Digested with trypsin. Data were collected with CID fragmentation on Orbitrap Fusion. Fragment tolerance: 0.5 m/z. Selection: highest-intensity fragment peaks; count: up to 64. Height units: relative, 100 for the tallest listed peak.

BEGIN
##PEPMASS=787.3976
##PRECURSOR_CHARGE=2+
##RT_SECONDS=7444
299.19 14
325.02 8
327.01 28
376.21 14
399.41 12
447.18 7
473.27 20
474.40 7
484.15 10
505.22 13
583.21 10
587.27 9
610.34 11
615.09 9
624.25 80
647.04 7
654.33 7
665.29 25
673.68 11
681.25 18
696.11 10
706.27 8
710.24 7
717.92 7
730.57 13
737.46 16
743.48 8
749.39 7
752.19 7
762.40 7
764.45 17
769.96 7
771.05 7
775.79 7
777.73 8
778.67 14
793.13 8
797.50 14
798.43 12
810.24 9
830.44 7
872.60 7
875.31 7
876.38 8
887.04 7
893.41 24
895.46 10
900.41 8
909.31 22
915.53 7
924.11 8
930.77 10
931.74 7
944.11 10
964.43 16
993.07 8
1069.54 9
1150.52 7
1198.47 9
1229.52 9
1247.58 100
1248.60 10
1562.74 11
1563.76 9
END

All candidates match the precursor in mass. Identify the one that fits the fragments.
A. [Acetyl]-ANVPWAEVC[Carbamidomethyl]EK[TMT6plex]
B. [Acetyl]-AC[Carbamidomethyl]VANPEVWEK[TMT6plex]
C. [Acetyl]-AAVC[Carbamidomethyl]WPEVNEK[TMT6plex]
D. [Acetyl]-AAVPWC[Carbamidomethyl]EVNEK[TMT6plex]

A, peptide [Acetyl]-ANVPWAEVC[Carbamidomethyl]EK[TMT6plex].

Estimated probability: 99%
Identified fragments:
299.19 → a(3)
327.01 → b(3)
376.21 → y(1)
447.18 → y(5)²⁺
505.22 → y(2)
610.34 → b(5)
624.25 → y(8)²⁺
665.29 → y(3)
681.25 → b(6)
764.45 → y(4)
778.67 → precursor-H2O²⁺
810.24 → b(7)
875.31 → y(5)-H2O
876.38 → y(5)-NH3
893.41 → y(5)
909.31 → b(8)
964.43 → y(6)
1069.54 → b(9)
1150.52 → y(7)
1198.47 → b(10)
1229.52 → y(8)-H2O
1247.58 → y(8)
1248.60 → y(8) isotope